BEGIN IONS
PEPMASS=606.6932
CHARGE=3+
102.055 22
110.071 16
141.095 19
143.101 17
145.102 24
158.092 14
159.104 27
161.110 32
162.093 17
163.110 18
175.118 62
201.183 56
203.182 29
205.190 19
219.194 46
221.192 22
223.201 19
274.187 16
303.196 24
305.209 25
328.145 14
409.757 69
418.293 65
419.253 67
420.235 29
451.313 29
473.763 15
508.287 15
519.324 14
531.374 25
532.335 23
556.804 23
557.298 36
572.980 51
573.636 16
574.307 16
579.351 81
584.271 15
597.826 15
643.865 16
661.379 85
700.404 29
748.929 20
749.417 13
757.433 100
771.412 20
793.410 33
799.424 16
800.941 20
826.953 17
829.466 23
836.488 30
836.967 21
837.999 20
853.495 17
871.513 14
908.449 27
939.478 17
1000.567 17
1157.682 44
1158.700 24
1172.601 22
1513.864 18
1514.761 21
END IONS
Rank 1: [iTRAQ8plex]-NLEPIEGRPGK[iTRAQ8plex] - confident
Molecular formula: C66[13C]14H136N22[15N]2O23 | Calculated mass: 1817.0621 Da | Mass error: -2.4 ppm | Bonds covered: 7 of 10 | Precursor neutral mass: 1817.058 Da | Order not fixed by the main ion series: P4-I5, G7-R8, P9-G10
Fragment ions:
102.055 E immonium
303.196 y3^2
305.209 tag ion
409.757 y5^2
419.253 b1
451.313 y1
532.335 b2
579.351 y8^2
643.865 y9^2
661.379 b3
700.404 y10^2
853.495 b5-H2O
871.513 b5
1000.567 b6
1157.682 y8
1158.700 y8 isotope

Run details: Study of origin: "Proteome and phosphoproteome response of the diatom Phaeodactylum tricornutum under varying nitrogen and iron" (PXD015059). Biological source: Phaeodactylum tricornutum. Sample details: material: cells; fraction: fraction 2. Data acquired on LTQ Orbitrap Velos.